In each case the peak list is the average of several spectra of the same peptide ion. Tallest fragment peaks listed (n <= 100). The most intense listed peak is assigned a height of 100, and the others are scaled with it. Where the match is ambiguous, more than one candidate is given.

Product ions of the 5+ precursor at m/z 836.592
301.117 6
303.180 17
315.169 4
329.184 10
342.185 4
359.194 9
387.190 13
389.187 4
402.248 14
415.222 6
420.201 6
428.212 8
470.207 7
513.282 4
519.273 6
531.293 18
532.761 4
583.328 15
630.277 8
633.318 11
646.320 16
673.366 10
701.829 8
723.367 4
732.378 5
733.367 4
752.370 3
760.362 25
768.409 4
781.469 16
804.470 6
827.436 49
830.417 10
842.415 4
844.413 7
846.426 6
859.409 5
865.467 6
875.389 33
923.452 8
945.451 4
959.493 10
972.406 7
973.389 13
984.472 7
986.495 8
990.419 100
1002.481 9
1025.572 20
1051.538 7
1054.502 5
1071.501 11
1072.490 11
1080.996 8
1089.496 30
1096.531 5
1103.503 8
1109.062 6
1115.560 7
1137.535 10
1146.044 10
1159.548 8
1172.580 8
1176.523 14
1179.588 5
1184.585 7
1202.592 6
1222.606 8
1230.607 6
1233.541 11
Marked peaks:
int NEG	301.117
y2	303.180
int ISN	315.169
a4	359.194
b4	387.190
y3	402.248
int AINE	428.212
int PWAD	470.207
y4-H2O	513.282
y4	531.293
b6	630.277
y5	646.320
y6	760.362
y24³⁺	859.409
y7	875.389
y8-H2O	972.406
y8-NH3	973.389
y8	990.419
y20-NH3²⁺	1080.996
y9	1089.496
y21-NH3²⁺	1137.535
y21²⁺	1146.044
y10	1176.523
y11	1233.541
Rank 1: DSAINEGFN(deam)TAKPWADAVISNRPFAGNTGSVDDNDEVQR, toss-up, 45%; alternatively DSAINEGFNTAKPWADAVISNRPFAGN(deam)TGSVDDNDEVQR, long shot, 25%; alternatively DSAINEGFNTAKPWADAVISN(deam)RPFAGNTGSVDDNDEVQR, long shot, 10%; alternatively DSAIN(deam)EGFNTAKPWADAVISNRPFAGNTGSVDDNDEVQR, long shot, 5%
The doubt is over which residue is modified.

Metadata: Organism(s): Escherichia coli. Fragmentation was done with HCD.